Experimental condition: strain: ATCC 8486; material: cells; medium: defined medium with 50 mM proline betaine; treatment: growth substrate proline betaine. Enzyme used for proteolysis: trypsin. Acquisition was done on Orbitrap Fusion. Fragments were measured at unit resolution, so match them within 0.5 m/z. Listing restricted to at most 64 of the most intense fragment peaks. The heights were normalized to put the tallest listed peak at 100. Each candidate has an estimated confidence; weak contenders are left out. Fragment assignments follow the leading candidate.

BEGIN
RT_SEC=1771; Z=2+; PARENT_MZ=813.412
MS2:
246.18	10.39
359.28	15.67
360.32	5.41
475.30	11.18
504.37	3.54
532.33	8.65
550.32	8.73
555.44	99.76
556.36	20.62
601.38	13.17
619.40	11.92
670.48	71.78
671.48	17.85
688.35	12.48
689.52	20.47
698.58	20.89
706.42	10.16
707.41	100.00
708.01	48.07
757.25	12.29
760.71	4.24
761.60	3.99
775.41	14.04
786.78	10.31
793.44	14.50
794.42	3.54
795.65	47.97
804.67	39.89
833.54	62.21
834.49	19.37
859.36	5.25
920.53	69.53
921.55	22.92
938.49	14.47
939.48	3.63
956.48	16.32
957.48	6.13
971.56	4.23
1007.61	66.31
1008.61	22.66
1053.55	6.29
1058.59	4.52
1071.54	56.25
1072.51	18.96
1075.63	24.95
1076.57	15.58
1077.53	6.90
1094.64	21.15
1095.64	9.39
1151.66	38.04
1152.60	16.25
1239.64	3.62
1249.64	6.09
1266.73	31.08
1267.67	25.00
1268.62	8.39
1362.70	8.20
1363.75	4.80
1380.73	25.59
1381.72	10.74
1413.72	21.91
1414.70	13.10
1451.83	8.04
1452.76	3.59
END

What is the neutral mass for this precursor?
1624.809 Da, which is the difference m/z − 1.00728 multiplied by 2.

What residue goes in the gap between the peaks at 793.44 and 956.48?
The match is tyrosine (Y): gap 163.04, residue mass 163.06.

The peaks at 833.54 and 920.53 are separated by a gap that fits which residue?
They sit 86.99 apart, and that matches serine (S) (residue mass 87.03).

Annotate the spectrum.
  246.18 y2
  359.28 y3
  555.44 y5
  670.48 y6
  833.54 y7
  920.53 y8
  1007.61 y9
  1094.64 y10
  1151.66 y11
  1266.73 y12
  1413.72 y13
  707.41 y13++
  757.25 y14++
  360.32 b3
  475.30 b4
  532.33 b5
  619.40 b6
  706.42 b7
  793.44 b8
  956.48 b9
  1071.54 b10
  1267.67 b12
  1380.73 b13
  1451.83 b14
  698.58 y13-H2O++
  601.38 b6-H2O
  688.35 b7-H2O
  775.41 b8-H2O
  938.49 b9-H2O
  1053.55 b10-H2O
  1362.70 b13-H2O
  1239.64 a12
  804.67 prec-H2O++
  556.36 y5 13C
  671.48 y6 13C
  794.42 b8 13C
  834.49 y7 13C
  921.55 y8 13C
  939.48 b9-H2O 13C
  957.48 b9 13C
  1008.61 y9 13C
  1072.51 b10 13C
  1095.64 y10 13C
  1152.60 y11 13C
  1268.62 b12 13C
  1381.72 b13 13C
  1414.70 y13 13C
  1452.76 b14 13C

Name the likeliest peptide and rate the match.
IVFDGSSSYDPVIAR [99%]

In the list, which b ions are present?
b3, b4, b5, b6, b7, b8, b9, b10, b12, b13 and b14.

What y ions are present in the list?
y2, y3, y5, y6, y7, y8, y9, y10, y11, y12, y13 and y14.

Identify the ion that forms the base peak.
m/z 707.41 is identified as y13++, representing the last 13 residues (FDGSSSYDPVIAR), charge 2+.

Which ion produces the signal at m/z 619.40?
At m/z 619.40 the ion is b6, which denotes the first 6 residues (IVFDGS), charge 1+.